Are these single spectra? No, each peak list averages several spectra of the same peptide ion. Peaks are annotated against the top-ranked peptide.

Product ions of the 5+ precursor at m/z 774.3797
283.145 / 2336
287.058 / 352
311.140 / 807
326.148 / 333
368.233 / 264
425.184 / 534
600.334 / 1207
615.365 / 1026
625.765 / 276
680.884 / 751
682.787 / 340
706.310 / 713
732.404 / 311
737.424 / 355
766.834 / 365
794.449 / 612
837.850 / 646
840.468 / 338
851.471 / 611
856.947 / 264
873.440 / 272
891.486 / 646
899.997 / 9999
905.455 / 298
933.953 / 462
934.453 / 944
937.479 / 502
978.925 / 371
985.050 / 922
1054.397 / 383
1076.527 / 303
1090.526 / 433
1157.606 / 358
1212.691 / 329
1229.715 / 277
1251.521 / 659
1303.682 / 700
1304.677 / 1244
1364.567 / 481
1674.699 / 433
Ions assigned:
m/z 283.145: a2+
m/z 311.140: b2+
m/z 326.148: PNN internal
m/z 425.184: b3+
m/z 600.334: y16+++
m/z 615.365: y11++
m/z 680.884: y12++
m/z 737.424: y13++
m/z 794.449: y14++
m/z 837.850: b16++
m/z 851.471: y15++
m/z 891.486: y16-NH3++
m/z 899.997: y16++
m/z 978.925: b19++
m/z 985.050: y18++
m/z 1212.691: y11-NH3+
m/z 1229.715: y11+
m/z 1304.677: y24-H2O++
m/z 1674.699: b16+
Proposed sequence: YFNPVGAHPSGDMGEDPQGIPNNLMPYIAQVAVGRR
Estimated confidence: probable
Also possible: none
Mods: none
Chemical formula: C170H259N49O51S2
Theoretical neutral mass: 3866.8621 Da
Share of listed intensity explained: 72%
Backbone bonds with an ion: 11 of 35
From protein: UDP-glucose 4-epimerase (galE, P09147)
Residues: 177-212
Protein's organism: Escherichia coli
Residues the ladder does not order: Y1-F2, P4-D16, P17-Q18, P26-R36

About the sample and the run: organism=Escherichia coli. Peptide fragmentation: HCD.